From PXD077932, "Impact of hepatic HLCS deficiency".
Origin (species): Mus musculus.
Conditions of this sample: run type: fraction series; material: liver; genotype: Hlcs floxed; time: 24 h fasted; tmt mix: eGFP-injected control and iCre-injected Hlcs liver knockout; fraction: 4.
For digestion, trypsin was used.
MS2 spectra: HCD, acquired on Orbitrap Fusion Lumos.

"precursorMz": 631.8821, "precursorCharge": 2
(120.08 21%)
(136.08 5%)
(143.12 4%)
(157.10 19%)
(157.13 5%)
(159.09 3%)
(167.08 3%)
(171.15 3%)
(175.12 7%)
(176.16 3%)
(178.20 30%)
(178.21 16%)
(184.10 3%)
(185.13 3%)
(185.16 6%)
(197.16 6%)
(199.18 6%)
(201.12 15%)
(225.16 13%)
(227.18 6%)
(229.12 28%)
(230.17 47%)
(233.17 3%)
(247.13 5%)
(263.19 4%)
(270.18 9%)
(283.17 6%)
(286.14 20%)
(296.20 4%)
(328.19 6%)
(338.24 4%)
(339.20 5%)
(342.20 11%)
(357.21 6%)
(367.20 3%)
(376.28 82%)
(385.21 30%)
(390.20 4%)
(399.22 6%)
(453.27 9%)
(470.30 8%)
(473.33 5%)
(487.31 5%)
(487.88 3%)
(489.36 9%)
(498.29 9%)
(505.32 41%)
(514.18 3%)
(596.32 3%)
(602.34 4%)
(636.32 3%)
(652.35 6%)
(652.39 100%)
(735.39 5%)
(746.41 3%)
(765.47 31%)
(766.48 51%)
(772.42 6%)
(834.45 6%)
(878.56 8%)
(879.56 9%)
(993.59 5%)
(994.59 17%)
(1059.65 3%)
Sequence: GVIDLIFEK[+229.1629]
Reliability: 99%
Formula: C57[13C]4H100N11[15N]O16
Precursor mass error: +0.9 ppm
Matched intensity: 62%
Bonds covered: 7 of 8
Protein match: Eukaryotic translation initiation factor 4 gamma 1 (Eif4g1, Q6NZJ6)
Residues: 800-808
Taxon: Mus musculus
Precursor neutral mass: 1261.750 Da
Stretches of unproven order: G1-V2
Peak identities:
  120.08 F immonium
  157.10 b2
  199.18 LI-CO internal
  201.12 ID-CO internal
  227.18 LI internal
  229.12 ID internal
  230.17 intact tag
  270.18 b3
  328.19 VID internal
  342.20 IDL internal
  357.21 a4
  367.20 b4-H2O
  376.28 y1
  385.21 b4
  390.20 IFE internal
  470.30 a5
  487.31 y2-H2O
  498.29 b5
  505.32 y2
  652.39 y3
  765.47 y4
  878.56 y5
  879.56 y5 iso1
  993.59 y6